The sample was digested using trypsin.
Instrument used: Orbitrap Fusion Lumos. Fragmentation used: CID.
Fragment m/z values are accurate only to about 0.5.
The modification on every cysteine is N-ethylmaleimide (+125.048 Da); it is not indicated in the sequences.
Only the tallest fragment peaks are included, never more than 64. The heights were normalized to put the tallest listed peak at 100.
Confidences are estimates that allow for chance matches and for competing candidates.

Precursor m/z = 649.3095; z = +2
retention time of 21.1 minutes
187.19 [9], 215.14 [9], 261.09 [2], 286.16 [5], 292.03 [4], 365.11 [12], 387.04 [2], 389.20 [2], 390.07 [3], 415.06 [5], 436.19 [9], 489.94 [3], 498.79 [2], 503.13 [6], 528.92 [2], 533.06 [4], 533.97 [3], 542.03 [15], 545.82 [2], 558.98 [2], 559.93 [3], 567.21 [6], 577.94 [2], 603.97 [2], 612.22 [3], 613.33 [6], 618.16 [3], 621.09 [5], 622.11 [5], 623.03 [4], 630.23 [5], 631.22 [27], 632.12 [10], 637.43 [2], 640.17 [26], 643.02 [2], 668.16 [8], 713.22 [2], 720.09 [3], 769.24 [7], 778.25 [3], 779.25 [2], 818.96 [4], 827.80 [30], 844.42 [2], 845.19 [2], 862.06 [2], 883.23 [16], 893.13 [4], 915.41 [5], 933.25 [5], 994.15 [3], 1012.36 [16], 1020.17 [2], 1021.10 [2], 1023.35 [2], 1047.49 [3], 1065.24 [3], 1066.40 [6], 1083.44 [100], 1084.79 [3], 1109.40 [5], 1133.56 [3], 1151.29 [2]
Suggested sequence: TIAENTTMASMK
Chance of being right: 99%
Calculated mass: 1296.6054 Da
Error: -0.7 ppm
Explained intensity: 59%
Cleavages seen: 8 of 11
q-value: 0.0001
Marked peaks: a2 187.19, b2 215.14, y2-NH3 261.09, b3 286.16, y3 365.11, b4 415.06, y4 436.19, y10++ 542.03, y5 567.21, b6-H2O 612.22, b6 630.23, p-H2O++ 640.17, y6 668.16, b7-H2O 713.22, y7 769.24, y8 883.23, b9-H2O 915.41, b9 933.25, y9 1012.36, y10-NH3 1066.40, y10 1083.44